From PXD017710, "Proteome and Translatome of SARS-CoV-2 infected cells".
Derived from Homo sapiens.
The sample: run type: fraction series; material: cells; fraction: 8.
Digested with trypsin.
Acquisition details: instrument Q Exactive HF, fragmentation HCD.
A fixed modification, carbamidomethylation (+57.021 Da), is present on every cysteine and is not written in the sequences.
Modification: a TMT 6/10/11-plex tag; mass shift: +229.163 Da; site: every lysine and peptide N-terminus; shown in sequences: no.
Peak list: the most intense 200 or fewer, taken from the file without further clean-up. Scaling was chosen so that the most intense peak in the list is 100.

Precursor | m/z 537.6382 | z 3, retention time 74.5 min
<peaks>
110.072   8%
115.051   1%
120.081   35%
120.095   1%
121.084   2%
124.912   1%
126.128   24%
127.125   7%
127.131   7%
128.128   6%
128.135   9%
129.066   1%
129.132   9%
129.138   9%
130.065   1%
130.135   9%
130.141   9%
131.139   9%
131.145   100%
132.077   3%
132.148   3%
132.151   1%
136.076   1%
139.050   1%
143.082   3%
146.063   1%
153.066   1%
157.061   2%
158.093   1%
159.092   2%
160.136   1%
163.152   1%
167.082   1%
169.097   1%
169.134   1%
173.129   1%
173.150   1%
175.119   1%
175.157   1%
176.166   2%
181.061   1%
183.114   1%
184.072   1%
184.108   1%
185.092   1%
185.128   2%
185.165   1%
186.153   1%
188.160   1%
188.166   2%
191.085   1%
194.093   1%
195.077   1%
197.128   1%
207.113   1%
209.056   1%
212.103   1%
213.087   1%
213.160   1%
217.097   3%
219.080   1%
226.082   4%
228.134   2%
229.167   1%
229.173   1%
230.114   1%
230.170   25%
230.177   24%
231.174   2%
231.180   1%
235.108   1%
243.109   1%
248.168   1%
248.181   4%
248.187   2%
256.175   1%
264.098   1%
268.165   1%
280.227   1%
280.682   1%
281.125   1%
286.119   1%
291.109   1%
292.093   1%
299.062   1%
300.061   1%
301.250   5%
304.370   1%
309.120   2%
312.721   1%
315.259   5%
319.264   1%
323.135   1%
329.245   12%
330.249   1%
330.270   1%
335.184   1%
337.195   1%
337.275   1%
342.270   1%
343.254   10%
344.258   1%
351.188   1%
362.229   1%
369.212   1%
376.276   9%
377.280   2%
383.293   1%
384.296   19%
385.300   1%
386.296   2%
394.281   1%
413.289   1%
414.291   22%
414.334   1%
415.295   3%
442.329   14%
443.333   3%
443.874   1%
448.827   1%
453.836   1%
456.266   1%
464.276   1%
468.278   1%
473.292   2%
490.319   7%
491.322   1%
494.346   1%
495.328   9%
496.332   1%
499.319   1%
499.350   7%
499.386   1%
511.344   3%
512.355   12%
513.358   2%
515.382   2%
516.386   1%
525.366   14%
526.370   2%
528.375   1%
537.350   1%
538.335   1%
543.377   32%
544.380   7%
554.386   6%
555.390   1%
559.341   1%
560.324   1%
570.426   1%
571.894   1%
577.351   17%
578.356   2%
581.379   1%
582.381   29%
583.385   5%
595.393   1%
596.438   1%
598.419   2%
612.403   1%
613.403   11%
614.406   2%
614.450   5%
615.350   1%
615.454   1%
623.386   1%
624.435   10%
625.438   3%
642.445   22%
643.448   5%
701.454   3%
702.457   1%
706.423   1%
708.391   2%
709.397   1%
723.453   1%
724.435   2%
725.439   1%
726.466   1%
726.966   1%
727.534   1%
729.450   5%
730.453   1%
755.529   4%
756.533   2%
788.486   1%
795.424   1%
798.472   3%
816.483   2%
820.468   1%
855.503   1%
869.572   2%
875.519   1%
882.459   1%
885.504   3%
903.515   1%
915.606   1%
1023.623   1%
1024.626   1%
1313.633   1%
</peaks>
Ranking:
1. IAPAFSSMSNK, very high, 99%
Modifications: only the fixed ones; Precursor error: +1.5 ppm; Share of listed intensity explained: 54%; Source protein: Thioredoxin-like protein 1 (TXNL1, O43396); Taxon: Homo sapiens; Observed mass: 1609.893 Da
Fragment ions:
376.28	y(1)
490.32	y(2)
577.35	y(3)
708.39	y(4)
795.42	y(5)
882.46	y(6)
343.25	b(1)
414.29	b(2)
511.34	b(3)
582.38	b(4)
729.45	b(5)
816.48	b(6)
903.52	b(7)
473.29	y(2)-NH3
559.34	y(3)-H2O
560.32	y(3)-NH3
798.47	b(6)-H2O
885.50	b(7)-H2O
315.26	a(1)
386.30	a(2)
554.39	a(4)
701.45	a(5)
788.49	a(6)
875.52	a(7)
120.08	immonium F
230.17	whole tag
126.13	reporter
127.13	reporter
127.13	reporter
128.13	reporter
128.14	reporter
129.13	reporter
129.14	reporter
130.14	reporter
130.14	reporter
131.14	reporter
131.15	reporter
121.08	immonium F isotope
132.15	reporter isotope
231.17	whole tag isotope
344.26	b(1) isotope
377.28	y(1) isotope
415.30	b(2) isotope
491.32	y(2) isotope
555.39	a(4) isotope
578.36	y(3) isotope
583.39	b(4) isotope
702.46	a(5) isotope
709.40	y(4) isotope
730.45	b(5) isotope